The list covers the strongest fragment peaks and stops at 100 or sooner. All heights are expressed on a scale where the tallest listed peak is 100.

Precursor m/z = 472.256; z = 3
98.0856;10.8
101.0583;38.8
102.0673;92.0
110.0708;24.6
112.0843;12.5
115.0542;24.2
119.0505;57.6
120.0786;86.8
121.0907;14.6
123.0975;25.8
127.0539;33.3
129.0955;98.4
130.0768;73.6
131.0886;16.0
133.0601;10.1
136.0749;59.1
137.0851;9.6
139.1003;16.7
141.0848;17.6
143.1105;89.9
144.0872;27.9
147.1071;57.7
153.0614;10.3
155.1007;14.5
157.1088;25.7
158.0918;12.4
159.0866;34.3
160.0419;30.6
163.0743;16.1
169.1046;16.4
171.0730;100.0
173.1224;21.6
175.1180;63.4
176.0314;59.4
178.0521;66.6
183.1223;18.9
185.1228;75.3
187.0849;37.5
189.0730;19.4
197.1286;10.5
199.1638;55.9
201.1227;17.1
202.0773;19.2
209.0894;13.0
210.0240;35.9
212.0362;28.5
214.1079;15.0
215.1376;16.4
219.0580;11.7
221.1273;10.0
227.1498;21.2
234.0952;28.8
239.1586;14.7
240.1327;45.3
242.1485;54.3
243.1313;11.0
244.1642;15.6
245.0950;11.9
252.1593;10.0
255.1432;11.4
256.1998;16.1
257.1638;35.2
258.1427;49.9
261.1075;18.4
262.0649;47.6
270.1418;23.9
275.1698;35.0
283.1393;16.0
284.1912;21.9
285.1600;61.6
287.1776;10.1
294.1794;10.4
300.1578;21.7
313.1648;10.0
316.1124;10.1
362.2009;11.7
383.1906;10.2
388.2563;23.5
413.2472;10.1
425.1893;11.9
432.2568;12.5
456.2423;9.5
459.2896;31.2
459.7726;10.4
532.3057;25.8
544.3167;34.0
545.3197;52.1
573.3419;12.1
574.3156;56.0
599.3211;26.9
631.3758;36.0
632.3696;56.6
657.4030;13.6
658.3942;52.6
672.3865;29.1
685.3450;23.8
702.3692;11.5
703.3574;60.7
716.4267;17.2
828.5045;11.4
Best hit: [+57.0215]-NKLEGLEDALQK [doubtful, 35%] or NK[+57.0215]LEGLEDALQK [doubtful, 5%] or none of these [tentative, 60%]
Too few site-determining ions to place the modification firmly.
Neutral mass: 1413.746 Da
Matched peaks, assuming the first:
* 275.1698 = y_2
* 388.2563 = y_3
* 459.2896 = y_4
* 574.3156 = y_5
* 703.3574 = y_6
* 413.2472 = b_3
* 300.1578 = b_5++
* 258.1427 = y_2-NH3
* 685.3450 = y_6-H2O
* 283.1393 = b_2-NH3

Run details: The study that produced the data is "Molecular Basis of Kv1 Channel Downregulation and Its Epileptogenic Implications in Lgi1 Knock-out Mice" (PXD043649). The sample under study is from Mus musculus. The sample: extract: anti-Kv1.2 immunoprecipitate (CHAPS-solubilised). Enzymatic digestion was performed using trypsin. Instrument of acquisition: Q Exactive.